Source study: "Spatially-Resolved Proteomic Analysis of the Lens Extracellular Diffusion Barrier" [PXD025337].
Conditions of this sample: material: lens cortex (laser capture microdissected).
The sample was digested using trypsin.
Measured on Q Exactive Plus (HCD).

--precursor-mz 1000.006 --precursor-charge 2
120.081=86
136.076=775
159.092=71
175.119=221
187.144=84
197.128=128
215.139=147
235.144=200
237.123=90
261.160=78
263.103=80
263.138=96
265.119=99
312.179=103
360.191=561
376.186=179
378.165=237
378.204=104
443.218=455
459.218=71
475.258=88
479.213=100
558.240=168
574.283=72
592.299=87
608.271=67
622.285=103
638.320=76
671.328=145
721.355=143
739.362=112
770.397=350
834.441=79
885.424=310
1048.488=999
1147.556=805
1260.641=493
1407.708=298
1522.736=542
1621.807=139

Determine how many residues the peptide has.
Residues: 16.

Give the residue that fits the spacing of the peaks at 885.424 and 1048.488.
The gap comes to 163.064. The residue that fits is tyrosine (Y), residue mass 163.063.

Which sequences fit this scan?
LTYVDFLVYDVLDMHR, near certain, 99%

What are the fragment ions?
y1 (175.119) | y2 (312.179) | y3 (443.218) | y4 (558.240) | y5 (671.328) | y6 (770.397) | y7 (885.424) | y8 (1048.488) | y9 (1147.556) | y9(2+) (574.283) | y10 (1260.641) | y11 (1407.708) | y12 (1522.736) | y13 (1621.807) | b2 (215.139) | b3 (378.204) | b5 (592.299) | b6 (739.362) | b2-H2O (197.128) | b3-H2O (360.191) | b6-H2O (721.355) | b7-H2O (834.441) | a2 (187.144) | YV-CO internal (235.144) | TY-CO internal (237.123) | FL internal (261.160) | DF internal (263.103) | YV internal (263.138) | TY internal (265.119) | DFL internal (376.186) | YVD internal (378.165) | VDFL internal (475.258) | TYVD internal (479.213) | F immonium (120.081) | Y immonium (136.076)

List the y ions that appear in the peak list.
y1, y2, y3, y4, y5, y6, y7, y8, y9, y10, y11, y12 and y13.

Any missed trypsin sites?
Missed cleavages: none.

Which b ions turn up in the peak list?
b2, b3, b5 and b6.

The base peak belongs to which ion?
m/z: 1048.488 | Ion: y8 | Description: the last 8 residues (YDVLDMHR), charge 1+